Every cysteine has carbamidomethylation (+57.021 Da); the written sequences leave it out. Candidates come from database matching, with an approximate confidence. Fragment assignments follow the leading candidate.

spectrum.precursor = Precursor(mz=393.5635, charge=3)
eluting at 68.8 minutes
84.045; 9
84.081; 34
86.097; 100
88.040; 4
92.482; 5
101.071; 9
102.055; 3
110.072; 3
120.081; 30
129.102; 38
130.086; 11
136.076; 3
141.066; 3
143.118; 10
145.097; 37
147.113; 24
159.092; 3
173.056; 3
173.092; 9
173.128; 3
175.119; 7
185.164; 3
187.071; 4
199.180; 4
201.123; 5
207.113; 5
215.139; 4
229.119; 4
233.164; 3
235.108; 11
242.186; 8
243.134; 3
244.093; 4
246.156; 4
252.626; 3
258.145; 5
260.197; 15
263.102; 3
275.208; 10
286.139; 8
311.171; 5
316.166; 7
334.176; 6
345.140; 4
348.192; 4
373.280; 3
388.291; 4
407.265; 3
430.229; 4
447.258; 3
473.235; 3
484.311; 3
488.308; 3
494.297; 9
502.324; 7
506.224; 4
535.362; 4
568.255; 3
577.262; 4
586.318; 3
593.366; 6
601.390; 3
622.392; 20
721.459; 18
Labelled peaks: [(84.081, "Imm-K-NH3"), (86.097, "Imm-L/I"), (88.040, "Imm-D"), (120.081, "Imm-F"), (129.102, "y1-H2O"), (130.086, "y1-NH3"), (145.097, "a2"), (147.113, "y1"), (173.056, "int. DG"), (173.092, "b2"), (187.071, "int. AD"), (207.113, "int. SF-CO"), (235.108, "int. SF"), (242.186, "int. LK"), (244.093, "int. ADG"), (275.208, "y2"), (286.139, "int. DGI"), (316.166, "int. VSF-H2O"), (334.176, "int. VSF"), (345.140, "b4"), (348.192, "int. SFL"), (388.291, "y3"), (447.258, "int. IVSF"), (535.362, "y4"), (622.392, "y5"), (721.459, "y6")]
ID: TADGIVSFLKK 99%
Monoisotopic mass: 1177.6707 Da; Cleavages seen: 8 of 10; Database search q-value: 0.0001; Precursor neutral mass: 1177.669 Da; Order not fixed by the main ion series: T1-A2, D3-G4

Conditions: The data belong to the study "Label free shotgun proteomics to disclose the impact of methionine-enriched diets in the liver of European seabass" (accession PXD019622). The sample under study is from Dicentrarchus labrax. Sample conditions: material: liver; time: 85 days of feeding. The digest was prepared with trypsin. Source instrument: Q Exactive.